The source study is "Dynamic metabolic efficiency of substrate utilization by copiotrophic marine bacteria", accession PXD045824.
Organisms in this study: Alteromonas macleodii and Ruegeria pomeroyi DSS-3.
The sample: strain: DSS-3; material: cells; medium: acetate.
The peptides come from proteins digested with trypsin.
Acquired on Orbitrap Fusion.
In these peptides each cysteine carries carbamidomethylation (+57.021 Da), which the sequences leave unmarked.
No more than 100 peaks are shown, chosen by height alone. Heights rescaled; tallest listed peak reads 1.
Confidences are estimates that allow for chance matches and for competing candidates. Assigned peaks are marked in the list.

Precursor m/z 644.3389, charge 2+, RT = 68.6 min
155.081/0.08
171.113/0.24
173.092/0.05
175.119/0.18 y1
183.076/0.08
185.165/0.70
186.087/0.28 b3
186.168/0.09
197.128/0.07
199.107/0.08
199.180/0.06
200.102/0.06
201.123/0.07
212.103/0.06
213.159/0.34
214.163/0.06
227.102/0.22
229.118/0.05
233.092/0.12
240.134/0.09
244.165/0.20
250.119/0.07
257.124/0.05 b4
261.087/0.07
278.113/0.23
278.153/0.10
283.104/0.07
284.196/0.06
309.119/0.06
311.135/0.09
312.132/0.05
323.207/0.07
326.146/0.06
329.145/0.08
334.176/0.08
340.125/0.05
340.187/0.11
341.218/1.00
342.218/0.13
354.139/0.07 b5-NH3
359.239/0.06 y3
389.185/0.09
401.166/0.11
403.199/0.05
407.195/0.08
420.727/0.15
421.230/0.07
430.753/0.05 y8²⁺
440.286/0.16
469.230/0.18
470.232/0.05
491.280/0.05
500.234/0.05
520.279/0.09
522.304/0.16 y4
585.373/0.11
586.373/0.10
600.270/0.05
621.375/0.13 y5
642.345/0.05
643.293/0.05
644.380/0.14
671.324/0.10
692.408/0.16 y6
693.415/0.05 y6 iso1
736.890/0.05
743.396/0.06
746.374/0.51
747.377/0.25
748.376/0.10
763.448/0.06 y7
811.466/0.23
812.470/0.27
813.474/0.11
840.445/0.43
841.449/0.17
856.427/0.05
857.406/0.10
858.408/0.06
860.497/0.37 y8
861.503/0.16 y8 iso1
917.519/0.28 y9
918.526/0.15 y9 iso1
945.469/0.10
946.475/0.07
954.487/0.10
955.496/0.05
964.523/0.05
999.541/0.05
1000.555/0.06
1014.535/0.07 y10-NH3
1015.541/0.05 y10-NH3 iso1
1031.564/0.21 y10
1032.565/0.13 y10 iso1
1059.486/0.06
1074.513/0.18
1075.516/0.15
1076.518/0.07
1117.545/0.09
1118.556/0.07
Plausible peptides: {"GGAANGPAAVYAIR": 0.90}
Share of listed intensity explained: 21%; Bonds covered: 10 of 13; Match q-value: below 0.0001; Protein's organism: Ruegeria pomeroyi; Precursor neutral mass: 1286.663 Da; Order not fixed by the main ion series: G1-A3, A12-I13
Probably mixed in: LVEAQPEIEMK [z=2] - 213.159 (b2), 278.153 (y2), 407.195 (y3), 520.279 (y4), 746.374 (y6), 945.469 (y8), 1074.513 (y9)